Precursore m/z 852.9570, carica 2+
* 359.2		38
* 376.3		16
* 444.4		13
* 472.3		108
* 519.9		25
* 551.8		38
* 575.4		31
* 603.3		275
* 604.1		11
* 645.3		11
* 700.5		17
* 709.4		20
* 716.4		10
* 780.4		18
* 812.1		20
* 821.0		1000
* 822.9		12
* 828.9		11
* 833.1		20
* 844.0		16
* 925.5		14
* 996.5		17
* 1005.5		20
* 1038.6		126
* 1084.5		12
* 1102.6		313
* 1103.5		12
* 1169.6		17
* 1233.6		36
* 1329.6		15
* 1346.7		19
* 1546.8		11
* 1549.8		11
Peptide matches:
#1 [TMT6plex]-ELMPPQAGM[Oxidation]EK[TMT6plex] 0.99
Modified residues: a TMT 6/10/11-plex tag on the N-terminus, oxidation on M9 and a TMT 6/10/11-plex tag on K11
Molecular formula: C68[13C]8H127N15[15N]2O22S2
Matched intensity: 39%
Bond coverage: 6 of 10
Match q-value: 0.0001
Protein match: Deubiquitinating protein VCPIP1 (VCPIP1, Q96JH7)
Species: Homo sapiens
Precursor neutral mass: 1703.899 Da
Order not fixed by the main ion series: P4-Q6, G8-E10
Fragment ions: 359.2 b1 | 376.3 y1 | 472.3 b2 | 551.8 y8²⁺ | 575.4 a3 | 603.3 b3 | 709.4 y4 | 925.5 b6 | 1102.6 y8 | 1103.5 y8 M+1 | 1233.6 y9

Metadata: The sample material stems from Homo sapiens. Experimental condition: run type: fraction series; strain: Jurkat; material: cells; health: T-cell acute lymphoblastic leukemia cell line; time: 4 hours; tmt channels: vehicle (DMSO) x3, ALV1 1 µM, ALV2 1 µM; fraction: 6. Proteolytic enzyme: trypsin. MS instrument: Orbitrap Fusion Lumos | fragmentation: CID. Low-resolution MS/MS; allow 0.5 m/z on fragment masses.